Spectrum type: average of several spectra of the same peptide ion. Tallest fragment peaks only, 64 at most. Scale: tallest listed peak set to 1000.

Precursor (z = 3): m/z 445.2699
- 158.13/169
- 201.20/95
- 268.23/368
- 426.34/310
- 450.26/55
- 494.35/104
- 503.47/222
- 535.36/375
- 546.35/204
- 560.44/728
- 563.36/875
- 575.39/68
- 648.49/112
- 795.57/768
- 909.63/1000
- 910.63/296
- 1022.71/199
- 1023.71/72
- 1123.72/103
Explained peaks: 795.57 [y(7)], 909.63 [y(8)], 1022.71 [y(9)], 1123.72 [y(10)], 158.13 [y(1)-NH3], 648.49 [a(6)], 910.63 [y(8) isotope], 1023.71 [y(9) isotope]
Peptide: LPTINHVLASIR (prob. 0.90)
Modified residues: none | Calculated mass: 1332.7878 Da | Bond coverage: 4 of 11 | Stretches of unproven order: L1-P2, H6-R12

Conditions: Biological source: Zea mays. Fragmentation used: HCD. The fragment scans are low resolution (about ±0.5 m/z).